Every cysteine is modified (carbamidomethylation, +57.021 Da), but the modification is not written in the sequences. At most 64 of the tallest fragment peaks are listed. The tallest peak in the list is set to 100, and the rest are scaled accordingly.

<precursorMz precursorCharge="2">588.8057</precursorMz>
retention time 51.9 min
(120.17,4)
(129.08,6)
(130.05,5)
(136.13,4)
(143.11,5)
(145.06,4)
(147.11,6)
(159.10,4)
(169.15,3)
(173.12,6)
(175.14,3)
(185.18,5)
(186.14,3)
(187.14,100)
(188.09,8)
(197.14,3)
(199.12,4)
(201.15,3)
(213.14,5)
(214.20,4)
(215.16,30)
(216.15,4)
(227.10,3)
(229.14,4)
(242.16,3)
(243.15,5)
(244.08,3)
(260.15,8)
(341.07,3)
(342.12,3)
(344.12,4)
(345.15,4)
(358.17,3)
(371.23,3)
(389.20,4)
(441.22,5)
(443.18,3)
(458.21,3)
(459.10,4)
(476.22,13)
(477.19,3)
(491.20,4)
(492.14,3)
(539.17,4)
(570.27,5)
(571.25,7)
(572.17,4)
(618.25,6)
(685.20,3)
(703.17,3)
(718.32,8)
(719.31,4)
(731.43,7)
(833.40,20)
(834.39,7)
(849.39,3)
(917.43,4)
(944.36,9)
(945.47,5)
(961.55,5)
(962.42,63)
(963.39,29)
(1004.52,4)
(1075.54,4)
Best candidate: TLEDQ(deam)LSELK
ID confidence: tentative, 50%
Alternative assignments: TLEDQ(deam)LSEIK [tentative, 50%]
Precursor neutral mass: 1175.597 Da
Fragment assignments, assuming the first:
a2	187.14
y8	962.42
b2	215.16
y8 isotope	963.39
y7	833.40
y4	476.22
y8-H2O	944.36
y6	718.32
y2	260.15
y7 isotope	834.39
y1	147.11
y1-H2O	129.08
y2-NH3	243.15
b5-H2O	570.27
b4-H2O	441.22
b3	344.12
y3	389.20
b8	917.43
b4	459.10
y6 isotope	719.31
y9	1075.54
y3-H2O	371.23
y2-H2O	242.16
y4 isotope	477.19
b2-H2O	197.14
y4-H2O	458.21

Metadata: The sample was taken from Homo sapiens. The digesting enzyme was trypsin. Acquired on Orbitrap Fusion Lumos with HCD. Fragment tolerance: 0.5 m/z.